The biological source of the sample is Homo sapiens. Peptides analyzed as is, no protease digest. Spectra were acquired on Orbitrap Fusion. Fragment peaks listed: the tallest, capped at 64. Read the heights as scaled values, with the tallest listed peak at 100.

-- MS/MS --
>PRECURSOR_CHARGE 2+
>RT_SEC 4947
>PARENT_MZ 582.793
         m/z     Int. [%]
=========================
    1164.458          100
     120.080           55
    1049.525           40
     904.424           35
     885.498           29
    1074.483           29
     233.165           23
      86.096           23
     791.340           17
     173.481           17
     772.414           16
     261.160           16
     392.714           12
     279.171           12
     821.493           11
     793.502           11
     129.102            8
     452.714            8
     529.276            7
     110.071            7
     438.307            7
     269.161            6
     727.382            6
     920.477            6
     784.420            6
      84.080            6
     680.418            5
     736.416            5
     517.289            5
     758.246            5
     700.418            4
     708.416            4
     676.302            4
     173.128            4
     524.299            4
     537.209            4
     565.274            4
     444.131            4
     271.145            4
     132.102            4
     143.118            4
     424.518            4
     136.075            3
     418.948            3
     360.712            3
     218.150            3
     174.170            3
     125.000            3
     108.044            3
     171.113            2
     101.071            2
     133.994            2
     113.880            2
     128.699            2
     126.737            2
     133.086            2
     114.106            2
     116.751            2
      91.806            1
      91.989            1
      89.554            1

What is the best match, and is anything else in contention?
  FLLDM[Oxidation]PYHI	confident, 99%

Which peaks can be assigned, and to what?
86.096 = imm. L/I, 110.071 = imm. H, 120.080 = imm. F, 132.102 = y1, 136.075 = imm. Y, 233.165 = a2, 261.160 = b2, 269.161 = y2, 452.714 = y7++, 529.276 = y4, 791.340 = y6, 904.424 = y7

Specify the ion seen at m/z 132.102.
At m/z 132.102 the ion is y1, which denotes the last residue (I), charge 1+.

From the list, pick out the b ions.
b2.

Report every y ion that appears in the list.
y1, y2, y4, y6 and y7.